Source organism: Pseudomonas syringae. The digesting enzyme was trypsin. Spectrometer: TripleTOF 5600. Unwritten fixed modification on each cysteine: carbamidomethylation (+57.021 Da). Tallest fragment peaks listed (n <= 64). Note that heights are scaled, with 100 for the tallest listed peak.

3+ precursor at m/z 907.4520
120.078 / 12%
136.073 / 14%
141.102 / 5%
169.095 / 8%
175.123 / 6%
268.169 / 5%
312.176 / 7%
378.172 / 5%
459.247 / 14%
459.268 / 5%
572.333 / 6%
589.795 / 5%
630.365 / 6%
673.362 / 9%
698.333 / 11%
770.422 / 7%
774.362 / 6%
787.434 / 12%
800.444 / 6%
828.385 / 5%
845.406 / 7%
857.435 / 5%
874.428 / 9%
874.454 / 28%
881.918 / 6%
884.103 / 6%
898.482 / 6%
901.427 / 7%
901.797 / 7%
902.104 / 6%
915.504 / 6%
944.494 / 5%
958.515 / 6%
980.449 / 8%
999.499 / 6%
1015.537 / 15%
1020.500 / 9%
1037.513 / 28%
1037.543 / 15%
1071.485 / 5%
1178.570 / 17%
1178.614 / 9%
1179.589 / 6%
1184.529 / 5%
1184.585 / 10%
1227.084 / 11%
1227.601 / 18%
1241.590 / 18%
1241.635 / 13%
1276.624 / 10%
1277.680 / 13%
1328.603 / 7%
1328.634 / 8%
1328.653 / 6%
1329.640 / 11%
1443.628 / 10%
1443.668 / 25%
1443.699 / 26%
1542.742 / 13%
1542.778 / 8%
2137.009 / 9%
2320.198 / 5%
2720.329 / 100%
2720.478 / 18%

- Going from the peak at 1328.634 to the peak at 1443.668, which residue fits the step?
  Difference 115.034, in line with aspartate (D) (residue mass 115.027).

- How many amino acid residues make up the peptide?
  24 residues long.

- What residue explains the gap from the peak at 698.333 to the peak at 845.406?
  The two peaks differ by 147.073; this matches phenylalanine (F), residue mass 147.068.

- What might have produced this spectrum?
  APVSTQNFLGYVDSGFYSNTIFHR [0.99]

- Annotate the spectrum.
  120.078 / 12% imm. F
136.073 / 14% imm. Y
141.102 / 5% a2
169.095 / 8% b2
175.123 / 6% none
268.169 / 5% b3
312.176 / 7% y2
378.172 / 5% none
459.247 / 14% y3
459.268 / 5% none
572.333 / 6% y4
589.795 / 5% none
630.365 / 6% none
673.362 / 9% none
698.333 / 11% b7
770.422 / 7% none
774.362 / 6% none
787.434 / 12% y6
800.444 / 6% none
828.385 / 5% b8-NH3
845.406 / 7% b8
857.435 / 5% y7-NH3
874.428 / 9% none
874.454 / 28% y7
881.918 / 6% y15(2+)
884.103 / 6% none
898.482 / 6% none
901.427 / 7% precursor-H2O(3+)
901.797 / 7% none
902.104 / 6% none
915.504 / 6% none
944.494 / 5% none
958.515 / 6% b9
980.449 / 8% none
999.499 / 6% none
1015.537 / 15% b10
1020.500 / 9% y8-NH3
1037.513 / 28% y8
1037.543 / 15% none
1071.485 / 5% none
1178.570 / 17% b11
1178.614 / 9% none
1179.589 / 6% none
1184.529 / 5% none
1184.585 / 10% y9
1227.084 / 11% y21(2+)
1227.601 / 18% none
1241.590 / 18% y10
1241.635 / 13% none
1276.624 / 10% y22(2+)
1277.680 / 13% none
1328.603 / 7% none
1328.634 / 8% y11
1328.653 / 6% none
1329.640 / 11% y11 13C
1443.628 / 10% none
1443.668 / 25% y12
1443.699 / 26% none
1542.742 / 13% y13
1542.778 / 8% none
2137.009 / 9% y18
2320.198 / 5% none
2720.329 / 100% precursor
2720.478 / 18% none

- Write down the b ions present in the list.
  b2, b3, b7, b8, b9, b10 and b11.

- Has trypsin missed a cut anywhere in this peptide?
  Zero missed sites.

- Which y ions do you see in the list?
  y2, y3, y4, y6, y7, y8, y9, y10, y11, y12, y13, y15, y18, y21 and y22.